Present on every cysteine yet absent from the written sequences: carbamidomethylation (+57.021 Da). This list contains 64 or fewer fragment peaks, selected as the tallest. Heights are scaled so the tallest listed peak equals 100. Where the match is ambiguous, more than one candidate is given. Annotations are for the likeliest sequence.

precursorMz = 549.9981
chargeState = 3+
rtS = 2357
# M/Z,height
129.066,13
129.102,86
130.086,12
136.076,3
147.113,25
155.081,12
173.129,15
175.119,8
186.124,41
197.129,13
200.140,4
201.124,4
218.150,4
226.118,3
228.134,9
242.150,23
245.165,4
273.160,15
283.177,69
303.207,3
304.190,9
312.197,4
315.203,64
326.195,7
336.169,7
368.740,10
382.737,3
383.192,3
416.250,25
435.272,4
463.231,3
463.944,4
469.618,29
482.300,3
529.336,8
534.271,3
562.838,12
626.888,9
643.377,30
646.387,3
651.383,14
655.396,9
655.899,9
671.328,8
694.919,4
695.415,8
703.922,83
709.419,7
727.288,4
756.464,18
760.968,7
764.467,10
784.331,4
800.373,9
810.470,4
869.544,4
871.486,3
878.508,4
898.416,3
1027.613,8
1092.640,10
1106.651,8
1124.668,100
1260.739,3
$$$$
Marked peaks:
- b2, 129.066
- y1-H2O, 129.102
- y1-NH3, 130.086
- y1, 147.113
- int(PG), 155.081
- int(GK), 186.124
- y2-H2O, 200.140
- y2-NH3, 201.124
- y2, 218.150
- int(LN), 228.134
- b3, 242.150
- int(PGK), 283.177
- y3, 315.203
- y4, 416.250
- y8²⁺, 435.272
- y14³⁺, 469.618
- int(PGTLL), 482.300
- y5, 529.336
- y11²⁺, 562.838
- y12²⁺, 626.888
- y6, 643.377
- y13-H2O²⁺, 646.387
- y13²⁺, 655.396
- y13²⁺ 13C, 655.899
- y14-H2O²⁺, 694.919
- y14-NH3²⁺, 695.415
- y14²⁺, 703.922
- y7, 756.464
- y8, 869.544
- y10, 1027.613
- y11-H2O, 1106.651
- y11, 1124.668
Interpretation: GALPGKPGTLLNITPAK
Estimated probability: 99%
PTMs: none | Calculated mass: 1646.9719 Da | Precursor mass error: +0.3 ppm | Bonds covered: 14 of 16 | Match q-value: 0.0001 | From protein: Large ribosomal subunit protein uL3 (rplC, P73320) | Residues: 192-208 | Protein's organism: Synechocystis sp. | Observed mass: 1646.972 Da | Stretches of unproven order: G1-A2, G8-T9

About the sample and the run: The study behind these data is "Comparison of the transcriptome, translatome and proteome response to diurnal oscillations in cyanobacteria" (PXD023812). The sample comes from Synechocystis sp. PCC 6803 substr. GT-I. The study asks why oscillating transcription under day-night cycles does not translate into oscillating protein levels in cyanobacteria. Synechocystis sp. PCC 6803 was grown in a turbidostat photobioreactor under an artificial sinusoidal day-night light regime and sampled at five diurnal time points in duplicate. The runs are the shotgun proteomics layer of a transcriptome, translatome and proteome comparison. Experimental condition: strain: PCC 6803 substrain GT-I; material: cells; medium: BG-11; setting: turbidostat photobioreactor, artificial day-night light regime, 7% CO2. Digested with trypsin. Spectra were acquired by HCD fragmentation; the instrument was Q Exactive HF.